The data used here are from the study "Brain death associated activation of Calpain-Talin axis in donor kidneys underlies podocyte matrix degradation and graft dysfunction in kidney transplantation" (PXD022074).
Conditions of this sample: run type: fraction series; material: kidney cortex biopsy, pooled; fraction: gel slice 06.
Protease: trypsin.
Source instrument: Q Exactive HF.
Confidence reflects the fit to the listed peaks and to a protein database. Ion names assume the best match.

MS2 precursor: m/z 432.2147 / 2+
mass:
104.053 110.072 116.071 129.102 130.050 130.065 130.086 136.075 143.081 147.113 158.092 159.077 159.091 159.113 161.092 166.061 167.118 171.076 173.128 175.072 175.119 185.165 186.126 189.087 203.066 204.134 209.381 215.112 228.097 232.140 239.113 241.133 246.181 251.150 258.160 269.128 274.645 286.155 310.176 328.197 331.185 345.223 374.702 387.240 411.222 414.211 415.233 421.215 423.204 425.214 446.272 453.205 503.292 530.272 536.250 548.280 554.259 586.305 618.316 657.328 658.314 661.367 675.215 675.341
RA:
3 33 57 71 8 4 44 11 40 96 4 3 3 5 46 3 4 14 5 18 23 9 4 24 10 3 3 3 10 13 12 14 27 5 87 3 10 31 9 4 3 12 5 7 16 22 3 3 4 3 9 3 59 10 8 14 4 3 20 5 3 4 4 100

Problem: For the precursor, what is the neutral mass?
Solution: Multiplying (m/z − 1.00728) by 2 gives a neutral mass of 862.415 Da.

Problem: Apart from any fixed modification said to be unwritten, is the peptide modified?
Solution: None.

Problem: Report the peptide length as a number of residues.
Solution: It contains 9 residues.

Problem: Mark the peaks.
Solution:
y1-NH3+	158.092
a2+	161.092
b2-H2O+	171.076
y1+	175.119
b2+	189.087
y2-NH3+	215.112
b3-H2O+	228.097
y2+	232.140
y3-NH3+	328.197
y3+	345.223
prec-H2O++	423.204
y4+	446.272
y5+	503.292
y6+	618.316
y7-H2O+	657.328
y7-NH3+	658.314
y7+	675.341

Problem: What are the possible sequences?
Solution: STGDGTLGR
Posterior probability: 0.99